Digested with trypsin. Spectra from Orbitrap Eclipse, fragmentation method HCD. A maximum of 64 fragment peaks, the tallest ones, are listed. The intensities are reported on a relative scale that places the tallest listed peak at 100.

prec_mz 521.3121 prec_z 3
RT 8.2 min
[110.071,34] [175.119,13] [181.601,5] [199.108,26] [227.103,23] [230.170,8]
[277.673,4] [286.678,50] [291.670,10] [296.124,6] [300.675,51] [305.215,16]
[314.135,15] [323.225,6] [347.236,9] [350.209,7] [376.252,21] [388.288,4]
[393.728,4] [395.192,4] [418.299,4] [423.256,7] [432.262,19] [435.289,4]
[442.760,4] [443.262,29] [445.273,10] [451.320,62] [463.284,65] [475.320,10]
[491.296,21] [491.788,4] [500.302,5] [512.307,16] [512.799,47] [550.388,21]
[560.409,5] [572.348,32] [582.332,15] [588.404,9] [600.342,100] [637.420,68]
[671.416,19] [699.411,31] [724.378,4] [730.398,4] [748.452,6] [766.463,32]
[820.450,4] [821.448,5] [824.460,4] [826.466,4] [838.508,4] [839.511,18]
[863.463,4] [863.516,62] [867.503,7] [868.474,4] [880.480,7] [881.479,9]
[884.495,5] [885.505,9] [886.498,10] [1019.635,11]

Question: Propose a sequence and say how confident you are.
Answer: [TMTpro]-ASHVPESVK[TMTpro] (confident, 99%)

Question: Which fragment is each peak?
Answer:
110.07: immonium H
199.11: internal PE-28
227.10: internal PE
291.67: b3-18^2+
296.12: internal PES-18
300.68: b3^2+
305.22: cleaved tag
314.14: internal PES
350.21: b4^2+
376.25: b1
423.26: y5-18^2+
432.26: y5^2+
435.29: a2
445.27: b2-18
451.32: y1
463.28: b2
550.39: y2
572.35: a3
582.33: b3-18
600.34: b3
637.42: y3
671.42: a4
699.41: b4
748.45: y4-18
766.46: y4
863.52: y5